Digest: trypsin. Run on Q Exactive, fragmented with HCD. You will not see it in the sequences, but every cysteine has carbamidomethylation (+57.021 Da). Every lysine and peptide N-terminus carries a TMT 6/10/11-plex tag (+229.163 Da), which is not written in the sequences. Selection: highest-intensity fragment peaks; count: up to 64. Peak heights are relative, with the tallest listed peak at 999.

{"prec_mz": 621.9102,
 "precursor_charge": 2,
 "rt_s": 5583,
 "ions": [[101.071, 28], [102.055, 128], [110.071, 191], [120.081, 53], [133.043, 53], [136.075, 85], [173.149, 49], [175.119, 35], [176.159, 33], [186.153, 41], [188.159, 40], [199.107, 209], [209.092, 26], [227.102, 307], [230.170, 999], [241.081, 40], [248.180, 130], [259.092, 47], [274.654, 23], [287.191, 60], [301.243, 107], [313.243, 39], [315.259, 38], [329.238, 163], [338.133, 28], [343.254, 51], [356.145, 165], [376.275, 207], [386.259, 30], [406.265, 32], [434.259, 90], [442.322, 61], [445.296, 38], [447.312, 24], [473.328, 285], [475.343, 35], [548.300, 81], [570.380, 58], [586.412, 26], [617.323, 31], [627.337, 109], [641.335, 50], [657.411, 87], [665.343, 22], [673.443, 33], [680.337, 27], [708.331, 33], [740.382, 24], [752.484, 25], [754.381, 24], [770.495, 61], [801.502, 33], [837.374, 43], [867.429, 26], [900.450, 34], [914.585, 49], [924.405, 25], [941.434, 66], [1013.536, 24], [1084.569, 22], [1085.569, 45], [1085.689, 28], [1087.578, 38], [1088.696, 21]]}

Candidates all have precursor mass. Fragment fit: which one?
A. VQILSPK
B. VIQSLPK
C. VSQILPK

Choose B, VIQSLPK.

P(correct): 0.99
Annotation: 230.170 tag ion; 473.328 y(2); 376.275 y(1); 329.238 b(1); 301.243 a(1); 657.411 b(4); 770.495 b(5); 442.322 b(2); 570.380 b(3); 914.585 y(6); 673.443 y(4); 801.502 y(5); 101.071 Imm-Q; 586.412 y(3); 752.484 b(5)-18